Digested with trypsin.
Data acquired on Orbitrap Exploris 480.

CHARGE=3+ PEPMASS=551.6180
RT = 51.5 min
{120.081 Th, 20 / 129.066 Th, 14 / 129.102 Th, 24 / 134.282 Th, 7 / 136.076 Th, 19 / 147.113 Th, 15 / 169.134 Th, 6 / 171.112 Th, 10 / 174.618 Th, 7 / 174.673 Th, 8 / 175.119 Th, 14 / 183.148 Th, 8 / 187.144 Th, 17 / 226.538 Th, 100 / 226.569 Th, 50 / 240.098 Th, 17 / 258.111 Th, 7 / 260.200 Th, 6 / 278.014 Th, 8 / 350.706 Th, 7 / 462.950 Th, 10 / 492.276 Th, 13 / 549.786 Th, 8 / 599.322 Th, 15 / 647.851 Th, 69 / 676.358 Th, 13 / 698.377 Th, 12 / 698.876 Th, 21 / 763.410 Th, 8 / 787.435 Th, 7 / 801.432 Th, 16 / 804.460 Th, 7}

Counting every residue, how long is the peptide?
13 residues long.

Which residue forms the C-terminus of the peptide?
R, that is, arginine.

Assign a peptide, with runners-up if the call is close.
EQTPVDRFQYLTR
Confidence in the match: 0.99
Other possibilities: nothing close

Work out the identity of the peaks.
120.08 -> imm F | 136.08 -> imm Y | 175.12 -> y1 | 240.10 -> b2-H2O | 258.11 -> b2 | 492.28 -> y7²⁺ | 549.79 -> y8²⁺ | 599.32 -> y9²⁺ | 647.85 -> y10²⁺ | 698.38 -> y11²⁺

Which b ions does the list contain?
b2.

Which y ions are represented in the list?
y1, y7, y8, y9, y10 and y11.